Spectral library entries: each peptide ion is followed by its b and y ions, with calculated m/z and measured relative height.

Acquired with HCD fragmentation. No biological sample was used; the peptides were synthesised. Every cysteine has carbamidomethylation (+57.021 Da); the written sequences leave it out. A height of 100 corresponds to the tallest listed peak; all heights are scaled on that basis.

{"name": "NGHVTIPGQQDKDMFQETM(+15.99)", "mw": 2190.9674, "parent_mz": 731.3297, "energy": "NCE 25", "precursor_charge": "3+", "mz_values": [166.053, 267.101, 309.131, 360.195, 388.706, 396.144, 408.199, 452.735, 509.247, 516.765, 524.202, 622.331, 638.326, 671.271, 695.839, 761.359, 776.405, 785.829, 834.894, 898.923, 904.464, 963.444, 1013.968, 1032.522, 1045.433, 1147.549, 1160.460, 1288.518], "intensity_values": [95, 89, 16, 3, 2, 12, 24, 6, 22, 4, 11, 100, 2, 6, 14, 26, 5, 17, 18, 26, 10, 44, 24, 5, 3, 4, 4, 5], "ion": ["y1", "y2", "b3", "b7++", "b8++", "y3", "b4", "b9++", "b5", "b10++", "y4", "b6", "b12++", "y5", "b13++", "b14++", "b8", "y13++", "b15++", "b16++", "b9", "b17++", "b18++", "b10", "y8", "b11", "y9", "y10"]}

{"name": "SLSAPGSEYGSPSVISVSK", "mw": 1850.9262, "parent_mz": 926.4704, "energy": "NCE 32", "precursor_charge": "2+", "mz_values": [147.113, 201.123, 234.145, 288.155, 359.193, 420.245, 533.329, 747.378, 816.483, 903.515, 960.536, 1123.599, 1252.642, 1339.674, 1396.695, 1493.748], "intensity_values": [18, 27, 31, 9, 15, 47, 26, 100, 66, 15, 67, 33, 15, 14, 23, 66], "ion": ["y1", "b2", "y2", "b3", "b4", "y4", "y5", "y15++", "y8", "y9", "y10", "y11", "y12", "y13", "y14", "y15"]}

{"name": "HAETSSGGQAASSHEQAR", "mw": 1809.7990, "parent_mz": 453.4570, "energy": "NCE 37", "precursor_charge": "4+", "mz_values": [175.119, 209.103, 246.156, 320.662, 338.146, 364.178, 374.215, 407.694, 439.194, 443.212, 478.731, 503.257, 640.316, 727.348, 814.380, 885.417], "intensity_values": [46, 76, 23, 98, 20, 25, 29, 57, 29, 44, 29, 100, 48, 39, 56, 38], "ion": ["y1", "b2", "y2", "y5++", "b3", "y6++", "y3", "y7++", "b4", "y8++", "y9++", "y4", "y5", "y6", "y7", "y8"]}

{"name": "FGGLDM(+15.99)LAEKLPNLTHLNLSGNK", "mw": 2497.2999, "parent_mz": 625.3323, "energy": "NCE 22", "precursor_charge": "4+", "mz_values": [147.113, 205.097, 262.119, 375.203, 436.574, 441.743, 474.268, 490.230, 516.967, 518.293, 539.766, 583.660, 585.303, 596.308, 605.831, 622.998, 632.336, 654.357, 670.366, 708.709, 710.899, 745.420, 746.403, 746.724, 758.397, 765.411, 774.946, 784.418, 784.739, 839.468, 882.479], "intensity_values": [2, 29, 11, 7, 4, 3, 2, 3, 3, 1, 5, 5, 6, 16, 6, 3, 3, 49, 9, 45, 5, 3, 13, 13, 2, 95, 2, 99, 100, 2, 2], "ion": ["y1", "b2", "b3", "b4", "y12+++", "y8++", "y13+++", "b5", "y14+++", "y5", "b10++", "y16+++", "b16+++", "b11++", "y11++", "b17+++", "y6", "y12++", "y18+++", "y19+++", "y13++", "y7", "y20+++", "b21+++", "b14++", "y21+++", "y14++", "y22+++", "b22+++", "y15++", "y8"]}

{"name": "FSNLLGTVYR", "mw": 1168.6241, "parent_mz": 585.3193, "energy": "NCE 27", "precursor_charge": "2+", "mz_values": [175.119, 235.108, 338.182, 349.151, 354.706, 437.251, 462.235, 468.269, 511.785, 538.298, 575.319, 595.320, 632.340, 708.404, 733.388, 821.488, 832.456, 935.531, 1022.563], "intensity_values": [3, 10, 4, 27, 1, 4, 18, 1, 1, 8, 7, 100, 1, 70, 1, 14, 1, 17, 8], "ion": ["y1", "b2", "y2", "b3", "y6++", "y3", "b4", "y8++", "y9++", "y4", "b5", "y5", "b6", "y6", "b7", "y7", "b8", "y8", "y9"]}

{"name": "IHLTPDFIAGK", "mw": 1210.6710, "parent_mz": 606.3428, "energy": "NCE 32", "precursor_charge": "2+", "mz_values": [147.113, 204.134, 251.150, 275.171, 364.234, 388.255, 412.719, 465.282, 469.261, 535.324, 549.801, 650.351, 677.362, 747.404, 824.430, 848.451, 937.514, 961.535, 1008.551, 1098.594], "intensity_values": [6, 15, 100, 22, 28, 7, 1, 7, 1, 10, 42, 2, 2, 36, 9, 36, 3, 49, 1, 2], "ion": ["y1", "y2", "b2", "y3", "b3", "y4", "b7++", "b4", "b8++", "y5", "y10++", "y6", "b6", "y7", "b7", "y8", "b8", "y9", "b9", "y10"]}

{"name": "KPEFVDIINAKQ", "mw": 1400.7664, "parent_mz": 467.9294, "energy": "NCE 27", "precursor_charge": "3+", "mz_values": [147.076, 226.155, 230.629, 275.171, 287.171, 301.171, 343.713, 346.208, 355.198, 358.684, 401.227, 415.226, 460.251, 502.266, 573.336, 601.334, 686.420, 716.361, 801.446, 829.445, 942.529, 1056.572, 1127.609], "intensity_values": [7, 3, 2, 19, 12, 1, 2, 15, 2, 4, 1, 1, 94, 17, 43, 13, 5, 93, 9, 100, 4, 1, 1], "ion": ["y1", "b2", "y4++", "y2", "y5++", "b5++", "y6++", "y3", "b3", "b6++", "y7++", "b7++", "y4", "b4", "y5", "b5", "y6", "b6", "y7", "b7", "b8", "b9", "b10"]}

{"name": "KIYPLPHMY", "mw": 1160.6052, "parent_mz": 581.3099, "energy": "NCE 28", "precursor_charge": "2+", "mz_values": [182.081, 242.186, 308.197, 313.122, 330.662, 356.723, 379.189, 405.250, 425.253, 450.181, 460.720, 490.773, 502.302, 547.233, 615.386, 660.317, 712.439, 757.370, 849.498, 920.433, 980.539, 1033.518], "intensity_values": [8, 30, 2, 32, 1, 3, 11, 40, 100, 15, 17, 23, 2, 85, 16, 6, 9, 57, 19, 69, 1, 15], "ion": ["y1", "b2", "b5++", "y2", "y5++", "b6++", "y6++", "b3", "b7++", "y3", "y7++", "b8++", "b4", "y4", "b5", "y5", "b6", "y6", "b7", "y7", "b8", "y8"]}

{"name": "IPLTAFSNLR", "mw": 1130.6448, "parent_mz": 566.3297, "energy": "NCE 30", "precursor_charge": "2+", "mz_values": [175.119, 211.144, 324.228, 402.246, 425.276, 461.261, 489.278, 509.788, 636.346, 707.383, 808.431, 921.515, 1018.568], "intensity_values": [5, 40, 6, 3, 3, 2, 8, 100, 22, 26, 65, 37, 17], "ion": ["y1", "b2", "b3", "y3", "b4", "y8++", "y4", "y9++", "y5", "y6", "y7", "y8", "y9"]}

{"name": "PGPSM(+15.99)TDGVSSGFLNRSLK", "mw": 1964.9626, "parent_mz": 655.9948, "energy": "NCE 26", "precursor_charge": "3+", "mz_values": [147.113, 155.081, 365.732, 439.266, 467.777, 511.293, 554.809, 617.373, 632.854, 690.367, 702.276, 730.457, 740.891, 759.298, 810.378, 814.409, 853.894, 857.925, 877.525, 906.451, 910.436, 934.547, 934.962, 945.398, 1021.579, 1089.452, 1108.611, 1236.520], "intensity_values": [41, 32, 11, 18, 26, 34, 68, 36, 64, 26, 28, 48, 45, 39, 9, 35, 38, 40, 18, 63, 77, 36, 100, 9, 10, 26, 36, 8], "ion": ["y1", "b2", "y6++", "y7++", "y8++", "y9++", "y10++", "y5", "y12++", "y13++", "b7", "y6", "y14++", "b8", "b16++", "y15++", "b17++", "y16++", "y7", "y17++", "b18++", "y8", "y18++", "b10", "y9", "b12", "y10", "b13"]}